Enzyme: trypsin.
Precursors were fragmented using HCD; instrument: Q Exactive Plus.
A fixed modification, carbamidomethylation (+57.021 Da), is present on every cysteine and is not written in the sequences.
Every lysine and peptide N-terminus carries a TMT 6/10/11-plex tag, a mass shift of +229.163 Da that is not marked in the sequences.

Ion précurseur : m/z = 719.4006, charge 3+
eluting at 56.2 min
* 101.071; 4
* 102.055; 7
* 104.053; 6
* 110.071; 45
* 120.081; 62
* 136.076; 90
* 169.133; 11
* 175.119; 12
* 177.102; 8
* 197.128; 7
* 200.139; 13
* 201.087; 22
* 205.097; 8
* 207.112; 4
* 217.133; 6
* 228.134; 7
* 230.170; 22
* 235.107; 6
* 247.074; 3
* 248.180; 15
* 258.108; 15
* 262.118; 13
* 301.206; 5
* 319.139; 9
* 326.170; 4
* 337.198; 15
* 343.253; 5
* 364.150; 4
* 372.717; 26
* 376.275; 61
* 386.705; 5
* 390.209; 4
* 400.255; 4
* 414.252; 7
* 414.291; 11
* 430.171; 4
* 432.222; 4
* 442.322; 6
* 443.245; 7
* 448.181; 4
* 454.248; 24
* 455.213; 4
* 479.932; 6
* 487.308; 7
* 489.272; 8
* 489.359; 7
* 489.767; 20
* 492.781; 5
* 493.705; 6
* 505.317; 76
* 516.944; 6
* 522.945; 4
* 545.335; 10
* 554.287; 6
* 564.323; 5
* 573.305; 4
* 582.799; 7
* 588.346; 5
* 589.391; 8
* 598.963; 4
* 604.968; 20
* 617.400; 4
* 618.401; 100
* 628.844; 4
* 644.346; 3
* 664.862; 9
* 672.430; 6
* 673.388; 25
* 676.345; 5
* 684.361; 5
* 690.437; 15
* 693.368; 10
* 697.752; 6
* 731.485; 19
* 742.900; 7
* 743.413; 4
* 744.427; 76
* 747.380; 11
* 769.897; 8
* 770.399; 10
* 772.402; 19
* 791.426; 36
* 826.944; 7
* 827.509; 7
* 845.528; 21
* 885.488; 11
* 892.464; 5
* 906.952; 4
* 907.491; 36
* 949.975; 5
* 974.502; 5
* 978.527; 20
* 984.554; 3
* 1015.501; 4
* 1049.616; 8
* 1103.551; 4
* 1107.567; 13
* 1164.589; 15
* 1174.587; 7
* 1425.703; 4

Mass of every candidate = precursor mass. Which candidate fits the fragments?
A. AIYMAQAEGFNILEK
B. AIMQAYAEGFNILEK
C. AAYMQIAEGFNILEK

The answer is B.

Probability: 99%
Ion assignments: 376.275 [y(1)], 505.317 [y(2)], 618.401 [y(3)], 731.485 [y(4)], 845.528 [y(5)], 1049.616 [y(7)], 301.206 [b(1)], 414.291 [b(2)], 545.335 [b(3)], 673.388 [b(4)], 744.427 [b(5)], 907.491 [b(6)], 978.527 [b(7)], 1107.567 [b(8)], 1164.589 [b(9)], 1425.703 [b(11)], 487.308 [y(2)-H2O], 827.509 [y(5)-H2O], 177.102 [int GF-CO], 200.139 [int NI-CO], 201.087 [int AE], 205.097 [int GF], 207.112 [int AY-CO], 228.134 [int NI], 235.107 [int AY], 258.108 [int AEG], 262.118 [int FN], 319.139 [int GFN], 364.150 [int YAE], 432.222 [int GFNI], 448.181 [int EGFN], 101.071 [imm Q], 102.055 [imm E], 104.053 [imm M], 120.081 [imm F], 136.076 [imm Y], 230.170 [cleaved tag]